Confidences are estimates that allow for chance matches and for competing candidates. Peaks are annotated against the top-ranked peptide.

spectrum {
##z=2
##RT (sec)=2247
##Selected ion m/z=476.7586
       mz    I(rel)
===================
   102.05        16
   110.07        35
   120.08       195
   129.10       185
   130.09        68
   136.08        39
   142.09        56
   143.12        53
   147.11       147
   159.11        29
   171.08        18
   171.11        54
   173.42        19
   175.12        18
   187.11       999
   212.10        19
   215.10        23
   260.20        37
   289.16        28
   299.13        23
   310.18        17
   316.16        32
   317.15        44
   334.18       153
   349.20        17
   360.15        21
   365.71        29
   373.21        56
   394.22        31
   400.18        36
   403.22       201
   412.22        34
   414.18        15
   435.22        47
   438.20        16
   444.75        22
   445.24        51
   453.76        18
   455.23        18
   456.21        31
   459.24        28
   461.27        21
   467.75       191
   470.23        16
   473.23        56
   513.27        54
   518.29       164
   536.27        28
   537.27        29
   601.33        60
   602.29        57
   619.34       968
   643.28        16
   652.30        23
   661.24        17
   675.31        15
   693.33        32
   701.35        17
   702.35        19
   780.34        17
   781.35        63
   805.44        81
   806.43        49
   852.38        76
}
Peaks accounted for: 120.08 imm(F); 129.10 y1-H2O; 130.09 y1-NH3; 147.11 y1; 260.20 y2; 310.18 y6++; 317.15 b2-NH3; 334.18 b2; 360.15 int TGSN; 394.22 y7-H2O++; 403.22 y7++; 435.22 b3; 461.27 y4; 467.75 prec-H2O++; 518.29 y5; 601.33 y6-H2O; 619.34 y6; 675.31 b6-H2O; 693.33 b6; 805.44 y7
What it could be:
  FK[Carboxymethyl]TGSNLK (favoured)
Measured neutral mass: 951.503 Da

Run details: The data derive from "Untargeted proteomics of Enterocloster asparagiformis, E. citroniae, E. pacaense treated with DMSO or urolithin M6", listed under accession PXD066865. Proteins were subjected to digestion with trypsin. The instrument was Orbitrap Fusion.